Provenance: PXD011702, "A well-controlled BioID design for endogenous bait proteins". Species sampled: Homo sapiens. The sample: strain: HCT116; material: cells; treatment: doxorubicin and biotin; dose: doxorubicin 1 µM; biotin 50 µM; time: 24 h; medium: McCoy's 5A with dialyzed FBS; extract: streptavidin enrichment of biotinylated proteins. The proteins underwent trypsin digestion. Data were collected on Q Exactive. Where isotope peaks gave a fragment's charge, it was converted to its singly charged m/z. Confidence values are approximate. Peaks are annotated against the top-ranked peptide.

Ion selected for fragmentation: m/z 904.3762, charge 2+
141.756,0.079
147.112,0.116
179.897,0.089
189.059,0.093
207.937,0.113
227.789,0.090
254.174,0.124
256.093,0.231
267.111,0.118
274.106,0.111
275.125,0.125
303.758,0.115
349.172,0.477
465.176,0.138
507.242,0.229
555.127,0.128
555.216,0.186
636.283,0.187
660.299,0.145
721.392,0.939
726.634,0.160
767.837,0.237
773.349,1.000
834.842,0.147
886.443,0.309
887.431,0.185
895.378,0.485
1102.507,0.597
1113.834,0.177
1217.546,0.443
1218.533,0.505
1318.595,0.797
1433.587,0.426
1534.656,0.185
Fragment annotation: 773.349 = y7 | 1318.595 = y12 | 1102.507 = y10 | 895.378 = parent-H2O 2+ | 349.172 = y3 | 1217.546 = y11 | 1433.587 = y13 | 886.443 = y8 | 767.837 = y14 2+ | 256.093 = b3-H2O | 507.242 = y5 | 636.283 = y6 | 1534.656 = y14 | 267.111 = HE internal | 147.112 = y1 | 274.106 = b3
ID: GSETDTDSEIHESASDK
ID confidence: near certain
Next best: none
Error: -0.7 ppm; Share of listed intensity explained: 63%; Backbone bonds with an ion: 11 of 16; Protein match: Protein PRRC2C (PRRC2C, Q9Y520); Location: 1262-1278; Organism: Homo sapiens